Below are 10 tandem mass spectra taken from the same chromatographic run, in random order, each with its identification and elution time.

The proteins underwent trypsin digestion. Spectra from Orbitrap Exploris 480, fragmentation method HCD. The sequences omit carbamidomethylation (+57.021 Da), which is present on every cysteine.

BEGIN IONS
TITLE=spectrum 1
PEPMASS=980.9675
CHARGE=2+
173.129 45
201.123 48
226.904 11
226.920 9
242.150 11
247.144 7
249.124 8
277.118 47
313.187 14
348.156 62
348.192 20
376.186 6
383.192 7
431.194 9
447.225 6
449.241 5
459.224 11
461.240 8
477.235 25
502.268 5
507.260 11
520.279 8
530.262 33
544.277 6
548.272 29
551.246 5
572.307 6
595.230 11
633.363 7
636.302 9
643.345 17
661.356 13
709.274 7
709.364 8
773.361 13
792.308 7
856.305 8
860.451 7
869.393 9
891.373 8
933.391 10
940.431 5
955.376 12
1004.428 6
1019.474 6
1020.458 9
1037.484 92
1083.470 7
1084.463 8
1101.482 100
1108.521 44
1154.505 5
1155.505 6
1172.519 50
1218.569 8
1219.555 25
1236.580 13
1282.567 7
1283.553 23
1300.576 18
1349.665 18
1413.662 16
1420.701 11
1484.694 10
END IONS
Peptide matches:
- TVFEALQAPACHENM(ox)VK (99%)
Peak assignments: [(173.129, "a2"), (201.123, "b2"), (242.150, "int(LQ)"), (247.144, "int(VF)"), (249.124, "int(FE-CO)"), (277.118, "int(FE)"), (313.187, "int(ALQ)"), (348.156, "int(FEA)"), (348.192, "b3"), (376.186, "y3-NH3"), (447.225, "int(VFEA)"), (449.241, "a4"), (459.224, "b4-H2O"), (461.240, "int(FEAL)"), (477.235, "b4"), (507.260, "y4"), (520.279, "a5"), (530.262, "b5-H2O"), (548.272, "b5"), (551.246, "y9++"), (572.307, "y5-CH4SO"), (595.230, "int(PACHE)"), (633.363, "a6"), (636.302, "y5"), (643.345, "b6-H2O"), (661.356, "b6"), (709.274, "int(PACHEN)"), (709.364, "y6-CH4SO"), (773.361, "y6"), (860.451, "b8"), (869.393, "y7-CH4SO"), (933.391, "y7"), (940.431, "y8-CH4SO"), (1004.428, "y8"), (1037.484, "y9-CH4SO"), (1083.470, "y9-H2O"), (1084.463, "y9-NH3"), (1101.482, "y9"), (1108.521, "y10-CH4SO"), (1154.505, "y10-H2O"), (1155.505, "y10-H2O isotope"), (1172.519, "y10"), (1236.580, "y11-CH4SO"), (1282.567, "y11-H2O"), (1283.553, "y11-NH3"), (1300.576, "y11"), (1349.665, "y12-CH4SO"), (1413.662, "y12"), (1420.701, "y13-CH4SO"), (1484.694, "y13")]
Elution time: 48.9 minutes

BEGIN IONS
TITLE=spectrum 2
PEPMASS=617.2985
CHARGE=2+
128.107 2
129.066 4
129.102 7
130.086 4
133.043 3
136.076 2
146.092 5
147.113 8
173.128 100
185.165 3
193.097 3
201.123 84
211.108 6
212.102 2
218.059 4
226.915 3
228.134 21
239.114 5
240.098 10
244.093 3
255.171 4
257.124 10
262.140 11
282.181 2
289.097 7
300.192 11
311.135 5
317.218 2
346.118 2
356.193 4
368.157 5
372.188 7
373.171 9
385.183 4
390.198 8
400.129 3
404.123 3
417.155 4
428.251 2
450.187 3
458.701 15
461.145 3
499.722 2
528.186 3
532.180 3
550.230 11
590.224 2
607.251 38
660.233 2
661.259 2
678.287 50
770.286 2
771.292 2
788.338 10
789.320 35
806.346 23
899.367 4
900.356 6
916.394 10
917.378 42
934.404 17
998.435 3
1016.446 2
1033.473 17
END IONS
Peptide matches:
- SLVQQAGCQDK (99%)
Peak assignments: [(129.066, "int(AG)"), (129.102, "y1-H2O"), (130.086, "y1-NH3"), (133.043, "Imm-C(cam)"), (147.113, "y1"), (173.128, "a2"), (201.123, "b2"), (218.059, "int(GC)"), (228.134, "int(VQ)"), (244.093, "int(QD)"), (257.124, "int(QQ)"), (262.140, "y2"), (282.181, "b3-H2O"), (289.097, "int(CQ)"), (300.192, "b3"), (346.118, "int(GCQ)"), (356.193, "int(VQQ)"), (372.188, "y3-H2O"), (373.171, "y3-NH3"), (385.183, "int(QQAG)"), (390.198, "y3"), (404.123, "int(CQD)"), (417.155, "int(QAGC)"), (428.251, "b4"), (458.701, "y8-H2O++"), (461.145, "int(GCQD)"), (550.230, "y4"), (590.224, "y5-NH3"), (607.251, "y5"), (661.259, "y6-NH3"), (678.287, "y6"), (788.338, "y7-H2O"), (789.320, "y7-NH3"), (806.346, "y7"), (916.394, "y8-H2O"), (917.378, "y8-NH3"), (934.404, "y8"), (1016.446, "y9-NH3"), (1033.473, "y9")]
Elution time: 20.4 minutes

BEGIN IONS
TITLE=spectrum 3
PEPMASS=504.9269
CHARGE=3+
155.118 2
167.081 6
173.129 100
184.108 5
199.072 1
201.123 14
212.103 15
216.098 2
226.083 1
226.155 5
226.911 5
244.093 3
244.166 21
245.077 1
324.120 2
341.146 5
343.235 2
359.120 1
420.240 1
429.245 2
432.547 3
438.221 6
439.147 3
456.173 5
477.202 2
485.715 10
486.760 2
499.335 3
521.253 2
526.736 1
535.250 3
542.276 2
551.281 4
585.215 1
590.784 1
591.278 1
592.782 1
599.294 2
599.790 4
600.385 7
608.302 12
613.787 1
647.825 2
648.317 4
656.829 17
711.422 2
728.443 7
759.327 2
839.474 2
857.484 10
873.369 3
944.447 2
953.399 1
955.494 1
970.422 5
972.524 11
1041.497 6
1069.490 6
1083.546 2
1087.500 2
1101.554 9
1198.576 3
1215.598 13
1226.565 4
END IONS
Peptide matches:
- TVPNEDEQTRVPK (99%)
Peak assignments: [(173.129, "a2"), (184.108, "int(PN-CO)"), (201.123, "b2"), (212.103, "int(PN)"), (216.098, "int(NE-CO)"), (226.083, "int(NE-H2O)"), (226.155, "y2-H2O"), (244.093, "int(NE)"), (244.166, "y2"), (245.077, "int(ED)"), (341.146, "int(PNE)"), (343.235, "y3"), (359.120, "int(NED)"), (420.240, "y7-H2O++"), (429.245, "y7++"), (438.221, "y11+++"), (456.173, "int(PNED)"), (486.760, "y8++"), (499.335, "y4"), (542.276, "y9-H2O++"), (551.281, "y9++"), (585.215, "int(PNEDE)"), (599.294, "y10-H2O++"), (599.790, "y10-NH3++"), (600.385, "y5"), (608.302, "y10++"), (647.825, "y11-H2O++"), (648.317, "y11-NH3++"), (656.829, "y11++"), (711.422, "y6-NH3"), (728.443, "y6"), (839.474, "y7-H2O"), (857.484, "y7"), (955.494, "y8-NH3"), (1083.546, "y9-H2O"), (1101.554, "y9"), (1198.576, "y10-NH3"), (1215.598, "y10")]
Elution time: 21.9 minutes

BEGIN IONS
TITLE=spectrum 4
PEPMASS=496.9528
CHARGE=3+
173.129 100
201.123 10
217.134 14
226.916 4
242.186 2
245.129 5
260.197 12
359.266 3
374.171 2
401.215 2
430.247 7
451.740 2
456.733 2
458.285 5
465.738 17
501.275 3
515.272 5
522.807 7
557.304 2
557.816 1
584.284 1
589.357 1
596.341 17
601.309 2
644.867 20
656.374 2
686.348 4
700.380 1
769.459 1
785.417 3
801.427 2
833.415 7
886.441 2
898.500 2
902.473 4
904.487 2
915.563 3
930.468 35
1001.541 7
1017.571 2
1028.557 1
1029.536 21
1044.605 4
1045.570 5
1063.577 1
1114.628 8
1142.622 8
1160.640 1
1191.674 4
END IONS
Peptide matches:
- SIPFEARVTEVLK (99%)
Peak assignments: [(173.129, "a2"), (201.123, "b2"), (217.134, "int(PF-CO)"), (242.186, "y2-H2O"), (245.129, "int(PF)"), (260.197, "y2"), (359.266, "y3"), (374.171, "int(PFE)"), (401.215, "b7++"), (430.247, "y11+++"), (458.285, "y8++"), (501.275, "b9++"), (522.807, "y9++"), (589.357, "y5"), (596.341, "y10++"), (601.309, "int(PFEAR)"), (644.867, "y11++"), (700.380, "int(PFEARV)"), (801.427, "b7"), (915.563, "y8"), (1001.541, "b9"), (1044.605, "y9"), (1191.674, "y10")]
Elution time: 61.5 minutes

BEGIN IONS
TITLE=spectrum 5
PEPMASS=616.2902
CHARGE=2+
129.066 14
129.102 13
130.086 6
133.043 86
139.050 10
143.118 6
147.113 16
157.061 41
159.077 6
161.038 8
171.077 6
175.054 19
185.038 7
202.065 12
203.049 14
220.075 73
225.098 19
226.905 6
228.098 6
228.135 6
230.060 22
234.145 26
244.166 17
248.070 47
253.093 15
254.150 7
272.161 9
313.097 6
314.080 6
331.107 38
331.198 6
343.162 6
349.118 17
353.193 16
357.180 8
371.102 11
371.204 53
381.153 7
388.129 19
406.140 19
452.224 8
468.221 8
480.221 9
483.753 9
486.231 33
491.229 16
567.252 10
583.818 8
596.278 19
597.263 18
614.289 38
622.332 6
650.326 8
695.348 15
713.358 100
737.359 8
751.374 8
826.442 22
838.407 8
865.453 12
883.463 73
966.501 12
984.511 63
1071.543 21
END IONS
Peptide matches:
- CSTGIVQDHSK (99%)
Peak assignments: [(129.102, "y1-H2O"), (130.086, "y1-NH3"), (133.043, "a1"), (147.113, "y1"), (159.077, "int(TG)"), (220.075, "a2"), (225.098, "int(HS)"), (228.135, "int(VQ)"), (230.060, "b2-H2O"), (234.145, "y2"), (248.070, "b2"), (253.093, "int(DH)"), (254.150, "int(TGI-H2O)"), (272.161, "int(TGI)"), (331.107, "b3-H2O"), (343.162, "int(VQD)"), (349.118, "b3"), (353.193, "y3-H2O"), (357.180, "y6++"), (371.204, "y3"), (381.153, "int(QDH)"), (388.129, "b4-H2O"), (406.140, "b4"), (468.221, "y4-H2O"), (480.221, "int(VQDH)"), (483.753, "y9-H2O++"), (486.231, "y4"), (596.278, "y5-H2O"), (597.263, "y5-NH3"), (614.289, "y5"), (695.348, "y6-H2O"), (713.358, "y6"), (826.442, "y7"), (865.453, "y8-H2O"), (883.463, "y8"), (966.501, "y9-H2O"), (984.511, "y9"), (1071.543, "y10")]
Elution time: 11.2 minutes

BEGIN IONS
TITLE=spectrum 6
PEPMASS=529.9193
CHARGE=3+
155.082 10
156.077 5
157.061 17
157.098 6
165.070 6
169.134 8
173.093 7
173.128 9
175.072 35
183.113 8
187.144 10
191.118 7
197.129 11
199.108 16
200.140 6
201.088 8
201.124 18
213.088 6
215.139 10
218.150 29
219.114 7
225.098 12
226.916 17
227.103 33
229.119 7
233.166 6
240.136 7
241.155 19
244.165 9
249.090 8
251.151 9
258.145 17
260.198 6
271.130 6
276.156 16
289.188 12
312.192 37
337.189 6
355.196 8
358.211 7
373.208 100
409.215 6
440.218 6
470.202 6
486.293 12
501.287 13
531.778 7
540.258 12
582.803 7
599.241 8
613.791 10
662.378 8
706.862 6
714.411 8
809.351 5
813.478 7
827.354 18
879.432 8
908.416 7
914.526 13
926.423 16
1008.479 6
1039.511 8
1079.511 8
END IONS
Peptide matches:
- ITM(ox)FAEGCHGHLAK (99%)
Peak assignments: [(187.144, "a2"), (197.129, "b2-H2O"), (200.140, "y2-H2O"), (201.124, "y2-NH3"), (215.139, "b2"), (218.150, "y2"), (440.218, "y8++"), (540.258, "y10++"), (613.791, "y11++"), (662.378, "y6"), (879.432, "y8"), (1008.479, "y9"), (1079.511, "y10")]
Elution time: 28.4 minutes

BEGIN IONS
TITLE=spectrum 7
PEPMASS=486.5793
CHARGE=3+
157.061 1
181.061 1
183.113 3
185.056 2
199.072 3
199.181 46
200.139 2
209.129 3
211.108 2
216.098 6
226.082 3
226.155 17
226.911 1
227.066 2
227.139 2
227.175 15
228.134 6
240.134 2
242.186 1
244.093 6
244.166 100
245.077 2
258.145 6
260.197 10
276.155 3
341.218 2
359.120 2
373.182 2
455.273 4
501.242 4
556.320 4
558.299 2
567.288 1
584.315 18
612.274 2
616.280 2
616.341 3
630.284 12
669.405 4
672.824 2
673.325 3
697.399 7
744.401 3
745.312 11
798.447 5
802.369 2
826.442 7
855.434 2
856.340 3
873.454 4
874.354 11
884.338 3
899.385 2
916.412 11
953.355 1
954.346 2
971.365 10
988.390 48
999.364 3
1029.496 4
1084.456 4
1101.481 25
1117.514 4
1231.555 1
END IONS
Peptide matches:
- ILNEDEQTRDPK (99%)
Peak assignments: [(199.181, "a2"), (226.155, "y2-H2O"), (227.139, "y2-NH3"), (227.175, "b2"), (244.166, "y2"), (341.218, "b3"), (359.120, "int(NED)"), (373.182, "int(TRD)"), (501.242, "int(QTRD)"), (616.280, "y10++"), (616.341, "y5"), (672.824, "y11++"), (744.401, "y6"), (855.434, "y7-H2O"), (1117.514, "y9"), (1231.555, "y10")]
Elution time: 17.6 minutes

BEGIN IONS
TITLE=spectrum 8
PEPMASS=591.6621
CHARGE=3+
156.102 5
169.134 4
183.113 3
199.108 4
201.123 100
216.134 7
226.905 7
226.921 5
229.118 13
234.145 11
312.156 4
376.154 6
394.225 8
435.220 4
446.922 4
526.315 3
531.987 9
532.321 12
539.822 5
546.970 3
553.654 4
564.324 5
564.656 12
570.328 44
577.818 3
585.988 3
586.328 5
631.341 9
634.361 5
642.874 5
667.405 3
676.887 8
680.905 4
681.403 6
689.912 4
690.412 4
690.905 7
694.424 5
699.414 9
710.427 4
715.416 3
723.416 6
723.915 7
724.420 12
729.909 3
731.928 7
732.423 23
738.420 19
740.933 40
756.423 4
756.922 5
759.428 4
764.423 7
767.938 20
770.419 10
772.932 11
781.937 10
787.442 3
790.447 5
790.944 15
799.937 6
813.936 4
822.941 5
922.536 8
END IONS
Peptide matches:
- DIM(ox)LIRLDRPVSNSK (99%)
Peak assignments: [(201.123, "a2"), (216.134, "y2-H2O"), (229.118, "b2"), (234.145, "y2"), (312.156, "b3-CH4SO"), (376.154, "b3"), (394.225, "y7++"), (435.220, "y4"), (570.328, "prec-CH4SO+++"), (577.818, "y10-NH3++"), (585.988, "prec-NH3+++"), (586.328, "y10++"), (631.341, "y6"), (634.361, "y11-NH3++"), (642.874, "y11++"), (690.412, "y12-H2O++"), (690.905, "y12-NH3++"), (694.424, "b6-CH4SO"), (699.414, "y12++"), (740.933, "y13-CH4SO++"), (764.423, "y13-NH3++"), (770.419, "b13++"), (772.932, "y13++"), (787.442, "y7"), (813.936, "b14++"), (922.536, "b8-CH4SO")]
Elution time: 50.6 minutes

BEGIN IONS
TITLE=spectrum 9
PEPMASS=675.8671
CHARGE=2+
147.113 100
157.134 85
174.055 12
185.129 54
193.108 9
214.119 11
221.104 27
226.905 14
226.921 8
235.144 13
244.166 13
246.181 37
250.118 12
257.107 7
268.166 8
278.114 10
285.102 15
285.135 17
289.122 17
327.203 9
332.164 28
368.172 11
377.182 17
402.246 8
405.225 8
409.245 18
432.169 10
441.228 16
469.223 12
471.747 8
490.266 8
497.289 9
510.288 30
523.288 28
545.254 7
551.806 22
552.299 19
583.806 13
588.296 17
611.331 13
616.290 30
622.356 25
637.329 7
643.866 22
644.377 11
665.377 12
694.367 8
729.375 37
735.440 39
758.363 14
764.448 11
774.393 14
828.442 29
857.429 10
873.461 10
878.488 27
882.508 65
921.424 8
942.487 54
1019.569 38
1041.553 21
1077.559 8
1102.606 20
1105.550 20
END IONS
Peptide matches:
- TVMHFLVNYVK (99%)
Peak assignments: [(147.113, "y1"), (214.119, "int(VN)"), (246.181, "y2"), (250.118, "int(NY-CO)"), (278.114, "int(NY)"), (285.135, "int(HF)"), (327.203, "int(LVN)"), (332.164, "b3"), (368.172, "int(VMH)"), (377.182, "int(VNY)"), (409.245, "y3"), (441.228, "a4"), (469.223, "b4"), (471.747, "b8++"), (490.266, "int(LVNY)"), (497.289, "int(HFLV)"), (510.288, "y8++"), (523.288, "y4"), (588.296, "a5"), (616.290, "b5"), (622.356, "y5"), (729.375, "b6"), (735.440, "y6"), (828.442, "b7"), (882.508, "y7"), (942.487, "b8"), (1019.569, "y8"), (1077.559, "a9"), (1105.550, "b9")]
Elution time: 51.0 minutes

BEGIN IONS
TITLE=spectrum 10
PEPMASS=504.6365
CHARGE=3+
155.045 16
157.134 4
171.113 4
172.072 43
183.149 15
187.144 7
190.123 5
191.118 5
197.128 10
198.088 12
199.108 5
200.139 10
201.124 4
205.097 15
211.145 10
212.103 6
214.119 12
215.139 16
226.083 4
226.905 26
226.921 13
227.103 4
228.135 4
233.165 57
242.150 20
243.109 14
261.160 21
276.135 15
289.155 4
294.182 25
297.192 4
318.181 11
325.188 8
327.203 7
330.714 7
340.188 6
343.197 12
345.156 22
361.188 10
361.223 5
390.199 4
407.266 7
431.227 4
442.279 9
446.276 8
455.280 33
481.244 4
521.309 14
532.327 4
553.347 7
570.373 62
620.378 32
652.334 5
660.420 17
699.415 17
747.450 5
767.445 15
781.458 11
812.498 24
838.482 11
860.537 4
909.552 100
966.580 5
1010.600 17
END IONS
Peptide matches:
- LFGALTPLEPRLGK (99%)
Peak assignments: [(233.165, "a2"), (242.150, "int(GAL)"), (261.160, "b2"), (276.135, "int(FGA)"), (318.181, "b3"), (340.188, "int(PLE)"), (343.197, "int(GALT)"), (446.276, "y8-H2O++"), (455.280, "y8++"), (553.347, "y5-NH3"), (570.373, "y5"), (699.415, "y6"), (812.498, "y7"), (909.552, "y8"), (1010.600, "y9")]
Elution time: 63.5 minutes